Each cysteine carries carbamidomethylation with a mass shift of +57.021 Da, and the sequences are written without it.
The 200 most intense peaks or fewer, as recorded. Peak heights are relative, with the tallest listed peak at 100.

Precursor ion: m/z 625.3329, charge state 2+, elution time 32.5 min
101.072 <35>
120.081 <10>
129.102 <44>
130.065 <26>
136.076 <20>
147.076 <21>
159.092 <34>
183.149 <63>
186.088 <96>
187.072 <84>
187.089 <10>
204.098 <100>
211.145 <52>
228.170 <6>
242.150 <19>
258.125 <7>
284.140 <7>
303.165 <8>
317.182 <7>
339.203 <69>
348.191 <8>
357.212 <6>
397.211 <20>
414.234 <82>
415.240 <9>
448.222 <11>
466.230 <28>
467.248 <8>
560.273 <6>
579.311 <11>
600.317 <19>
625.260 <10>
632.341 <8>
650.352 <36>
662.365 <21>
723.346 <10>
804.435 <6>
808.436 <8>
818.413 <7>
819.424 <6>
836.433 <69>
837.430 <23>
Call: SSKYIAWPLQG
Confidence: almost certain
Elemental formula: C59H88N14O16
Precursor error: +0.8 ppm
Explained intensity: 87%
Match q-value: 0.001
Protein: Glutathione S-transferase class-mu 26 kDa isozyme (P08515)
Location: 195-205
Protein's organism: Schistosoma japonicum
Neutral mass: 1248.651 Da
Ion assignments: y2 = 204.098, y3 = 317.182, y4 = 414.234, y5 = 600.317, b3 = 303.165, b4 = 466.230, b5 = 579.311, b6 = 650.352, b7 = 836.433, b8 2+ = 467.248, y2-H2O = 186.088, y2-NH3 = 187.072, y4-NH3 = 397.211, b4-H2O = 448.222, b6-H2O = 632.341, b7-H2O = 818.413, a2 = 147.076, a7 = 808.436, internal PL-CO = 183.149, internal PL = 211.145, internal LQ = 242.150, internal AW = 258.125, internal WP = 284.140, internal PLQ = 339.203, internal YIA = 348.191, immonium Q = 101.072, immonium Y = 136.076, immonium W = 159.092, y2-H2O isotope = 187.089, y4 isotope = 415.240, b7-H2O isotope = 819.424, b7 isotope = 837.430

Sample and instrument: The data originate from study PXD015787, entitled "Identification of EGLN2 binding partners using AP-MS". The sample comes from Homo sapiens. Experimental condition: material: cell lysate GST pull-down; extract: GST affinity purification, tryptic peptides. Proteins were subjected to digestion with trypsin. MS/MS on Q Exactive, fragmentation by HCD.